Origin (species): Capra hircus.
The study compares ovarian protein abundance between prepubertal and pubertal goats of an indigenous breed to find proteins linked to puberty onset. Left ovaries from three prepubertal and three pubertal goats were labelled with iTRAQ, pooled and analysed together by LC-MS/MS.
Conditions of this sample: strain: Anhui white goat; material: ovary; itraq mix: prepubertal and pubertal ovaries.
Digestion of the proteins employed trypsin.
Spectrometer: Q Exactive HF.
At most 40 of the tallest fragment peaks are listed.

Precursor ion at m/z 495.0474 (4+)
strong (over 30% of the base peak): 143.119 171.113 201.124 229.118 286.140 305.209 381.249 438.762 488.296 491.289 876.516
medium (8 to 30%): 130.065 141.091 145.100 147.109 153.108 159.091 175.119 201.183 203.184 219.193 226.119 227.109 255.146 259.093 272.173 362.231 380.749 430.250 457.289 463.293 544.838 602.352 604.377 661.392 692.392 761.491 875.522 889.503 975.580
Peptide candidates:
- [iTRAQ8plex]-WIGLDLVN[Deamidated]GK[iTRAQ8plex]PR, 99%
Modifications: an iTRAQ 8-plex tag on the N-terminus, deamidation on N8 and an iTRAQ 8-plex tag on K10; Calculated monoisotopic mass: 1976.1669 Da; Precursor mass error: -3.2 ppm; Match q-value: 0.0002; From protein: T-complex protein 1 subunit alpha (TCP1, A0A452EVX4); Residues: 485-496; Species: Capra hircus; Order taken from the database: G9-K10
Peak identities:
* 143.12 = internal-IG-CO
* 159.09 = immonium W
* 171.11 = internal-IG
* 175.12 = y1
* 201.12 = internal-LD-CO
* 229.12 = internal-LD
* 255.15 = y2-NH3
* 272.17 = y2
* 286.14 = internal-GLD
* 305.21 = tag ion
* 381.25 = y4++
* 430.25 = y5-NH3++
* 438.76 = y5++
* 463.29 = a1
* 488.30 = y6++
* 491.29 = b1
* 544.84 = y7++
* 602.35 = y8++
* 604.38 = b2
* 661.39 = b3
* 761.49 = y4
* 876.52 = y5
* 889.50 = b5
* 975.58 = y6